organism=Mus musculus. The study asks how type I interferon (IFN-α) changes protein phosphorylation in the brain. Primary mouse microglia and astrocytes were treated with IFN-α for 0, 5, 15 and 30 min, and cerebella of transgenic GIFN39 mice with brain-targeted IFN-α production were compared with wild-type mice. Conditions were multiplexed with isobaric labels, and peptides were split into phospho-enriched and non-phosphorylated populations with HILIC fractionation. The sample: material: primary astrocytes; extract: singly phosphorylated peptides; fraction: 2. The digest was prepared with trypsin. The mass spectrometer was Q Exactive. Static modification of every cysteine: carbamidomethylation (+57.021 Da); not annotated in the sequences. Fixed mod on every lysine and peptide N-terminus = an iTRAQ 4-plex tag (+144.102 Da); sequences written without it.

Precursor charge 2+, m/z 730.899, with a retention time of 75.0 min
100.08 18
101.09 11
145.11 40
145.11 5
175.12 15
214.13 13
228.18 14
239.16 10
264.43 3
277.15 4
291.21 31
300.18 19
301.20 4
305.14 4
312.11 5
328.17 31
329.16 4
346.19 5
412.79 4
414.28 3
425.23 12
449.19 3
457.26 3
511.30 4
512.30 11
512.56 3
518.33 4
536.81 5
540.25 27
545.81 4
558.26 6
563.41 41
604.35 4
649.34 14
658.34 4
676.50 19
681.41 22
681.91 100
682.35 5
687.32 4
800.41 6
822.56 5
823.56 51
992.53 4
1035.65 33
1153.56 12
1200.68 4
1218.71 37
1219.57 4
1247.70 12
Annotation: 681.91 precursor-H3PO4 2+, 823.56 y4, 563.41 y2, 145.11 intact tag, 1035.65 y6, 291.21 y1, 328.17 b2-H3PO4, 540.25 b4-H3PO4, 676.50 y3, 425.23 b3-H3PO4, 1153.56 b7-NH3, 800.41 b6-H3PO4, 312.11 b1, 536.81 b7-H3PO4 2+, 518.33 y6 2+, 687.32 b5-H3PO4
Rank 1: S[Phospho]NPDFLKK
Assignment confidence: firm
Also possible: -
Mods: phosphorylation on S1
Molecular formula: C55[13C]9H106N14[15N]3O19P
Monoisotopic mass: 1459.7802 Da
Intensity explained: 59%
Cleavages seen: 6 of 7
Source protein: Myosin phosphatase Rho-interacting protein (Mprip, P97434)
Residues: 992-999
Neutral mass: 1459.783 Da
Residues the ladder does not order: P3-D4